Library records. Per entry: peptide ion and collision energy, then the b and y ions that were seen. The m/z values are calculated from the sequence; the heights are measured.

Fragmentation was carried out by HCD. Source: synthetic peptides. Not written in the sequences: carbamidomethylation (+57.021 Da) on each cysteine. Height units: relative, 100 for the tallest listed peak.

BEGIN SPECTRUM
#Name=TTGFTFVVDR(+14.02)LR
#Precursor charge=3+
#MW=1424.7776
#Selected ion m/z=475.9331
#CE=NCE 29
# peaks
* 612.3484/100% = y10++
* 662.8723/22% = y11++
* 510.3035/17% = y8++
* 583.8376/16% = y9++
* 203.1026/7% = b2+
* 458.3198/5% = y3+
* 459.7796/5% = y7++
* 229.6635/4% = y3++
* 386.2454/3% = y6++
END SPECTRUM

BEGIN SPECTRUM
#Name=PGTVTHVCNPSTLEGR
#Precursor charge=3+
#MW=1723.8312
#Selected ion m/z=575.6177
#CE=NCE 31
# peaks
* 759.3995/100% = y7+
* 575.3148/73% = y5+
* 814.3965/64% = y15++
* 1033.4731/47% = y9+
* 662.3468/37% = y6+
* 297.1557/33% = b6++
* 380.2034/31% = y7++
* 873.4424/30% = y8+
* 593.3042/29% = b6+
* 483.7267/28% = b9++
* 966.4462/26% = b9+
* 785.8857/23% = y14++
* 474.2671/22% = y4+
* 426.7053/21% = b8++
* 232.1404/20% = y2+
* 1132.5415/18% = y10+
* 155.0815/17% = b2+
* 635.3038/17% = y11++
* 361.1830/16% = y3+
* 685.8277/16% = y12++
* 692.3726/14% = b7+
* 346.6899/10% = b7++
* 256.1292/8% = b3+
* 575.7691/8% = b11++
* 735.3619/8% = y13++
* 852.4033/6% = b8+
* 355.1976/5% = b4+
* 456.2453/5% = b5+
* 532.2531/5% = b10++
* 175.1190/4% = y1+
* 1269.6005/4% = y11+
* 517.2402/2% = y9++
END SPECTRUM

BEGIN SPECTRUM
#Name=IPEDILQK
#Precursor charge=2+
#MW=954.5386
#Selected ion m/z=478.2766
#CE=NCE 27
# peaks
* 421.7346/100% = y7++
* 842.4618/28% = y7+
* 745.4091/12% = y6+
* 616.3665/5% = y5+
* 568.2977/4% = b5+
* 147.1128/3% = y1+
* 455.2137/3% = b4+
* 211.1441/2% = b2+
* 275.1714/2% = y2+
* 388.2554/2% = y3+
* 501.3395/2% = y4+
END SPECTRUM